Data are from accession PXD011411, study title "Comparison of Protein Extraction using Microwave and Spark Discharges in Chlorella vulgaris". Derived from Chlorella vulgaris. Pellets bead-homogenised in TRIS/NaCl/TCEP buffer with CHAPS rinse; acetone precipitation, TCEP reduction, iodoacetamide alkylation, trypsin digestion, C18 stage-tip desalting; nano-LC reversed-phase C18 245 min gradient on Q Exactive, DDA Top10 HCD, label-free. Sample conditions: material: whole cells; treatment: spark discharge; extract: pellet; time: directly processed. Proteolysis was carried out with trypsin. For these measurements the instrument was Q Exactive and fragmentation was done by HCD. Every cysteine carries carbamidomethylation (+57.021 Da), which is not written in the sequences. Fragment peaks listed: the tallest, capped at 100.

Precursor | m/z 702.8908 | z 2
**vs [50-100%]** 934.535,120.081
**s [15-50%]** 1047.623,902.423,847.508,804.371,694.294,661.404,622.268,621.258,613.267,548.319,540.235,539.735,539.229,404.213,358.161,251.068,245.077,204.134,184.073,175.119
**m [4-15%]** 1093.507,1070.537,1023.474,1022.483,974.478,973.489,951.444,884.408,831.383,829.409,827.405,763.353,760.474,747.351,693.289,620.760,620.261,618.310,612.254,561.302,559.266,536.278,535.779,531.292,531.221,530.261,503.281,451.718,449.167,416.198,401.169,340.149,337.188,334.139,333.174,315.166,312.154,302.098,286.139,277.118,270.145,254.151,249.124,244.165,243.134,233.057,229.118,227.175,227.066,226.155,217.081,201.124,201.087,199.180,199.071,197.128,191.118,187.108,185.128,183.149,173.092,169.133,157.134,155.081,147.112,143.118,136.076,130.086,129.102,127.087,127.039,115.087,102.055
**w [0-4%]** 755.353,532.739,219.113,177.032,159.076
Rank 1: EDLLSSVLPLYR, almost certain
Intensity explained: 24%
Cleavages seen: 8 of 11
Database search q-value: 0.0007
Protein match: Carboxypeptidase (D9Q98_008779, A0A9D4TIR4)
Protein positions: 457-468
Taxon: Chlorella vulgaris
Observed mass: 1403.767 Da
Annotation: y1 (175.119); y4 (548.319); y5 (661.404); y6 (760.474); y7 (847.508); y8 (934.535); y9 (1047.623); b2 (245.077); b3 (358.161); y4-NH3 (531.292); b2-H2O (227.066); b3-H2O (340.149); a1 (102.055); a2 (217.081); immonium Y (136.076)